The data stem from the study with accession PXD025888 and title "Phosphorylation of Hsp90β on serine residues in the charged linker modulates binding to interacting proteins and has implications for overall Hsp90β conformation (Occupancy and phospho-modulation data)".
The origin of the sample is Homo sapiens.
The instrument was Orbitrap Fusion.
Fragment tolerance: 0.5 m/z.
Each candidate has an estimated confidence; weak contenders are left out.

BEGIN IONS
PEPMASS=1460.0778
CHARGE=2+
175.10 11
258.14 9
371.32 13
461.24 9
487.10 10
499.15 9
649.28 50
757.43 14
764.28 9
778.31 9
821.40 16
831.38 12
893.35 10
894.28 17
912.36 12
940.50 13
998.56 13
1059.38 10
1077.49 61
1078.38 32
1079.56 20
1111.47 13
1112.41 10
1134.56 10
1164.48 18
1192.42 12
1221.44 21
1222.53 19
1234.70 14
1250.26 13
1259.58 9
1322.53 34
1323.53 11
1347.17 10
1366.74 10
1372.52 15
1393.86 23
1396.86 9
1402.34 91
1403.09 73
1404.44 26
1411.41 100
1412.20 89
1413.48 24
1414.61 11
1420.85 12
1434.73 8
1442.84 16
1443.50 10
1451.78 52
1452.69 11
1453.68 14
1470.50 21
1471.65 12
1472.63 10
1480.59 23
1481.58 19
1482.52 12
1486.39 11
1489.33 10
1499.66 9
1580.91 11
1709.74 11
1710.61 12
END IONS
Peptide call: EKLQEEGGGS(+79.97)DEEETGSPSEDGMQSAR [99%]
Precursor mass error: +0.5 ppm; Explained intensity: 37%; Protein: Periodic tryptophan protein 1 homolog (PWP1, Q13610); Position in protein: 41-67; Species: Homo sapiens; Precursor neutral mass: 2918.141 Da; Order not fixed by the main ion series: E1-K2, G7-D11, P18-S19, G22-M23, Q24-A26
Annotated peaks: 175.10 -> y1, 461.24 -> y4, 649.28 -> y6, 764.28 -> y7, 893.35 -> y8, 1077.49 -> y10, 1164.48 -> y11, 1221.44 -> y12, 1322.53 -> y13, 1709.74 -> y16, 258.14 -> b2, 371.32 -> b3, 499.15 -> b4, 757.43 -> b6, 1059.38 -> y10-H2O, 1192.42 -> b11-H2O, 1499.66 -> b14-H3PO4, 1411.41 -> p-H3PO4^2, 1078.38 -> y10 13C, 1222.53 -> y12 13C, 1323.53 -> y13 13C, 1710.61 -> y16 13C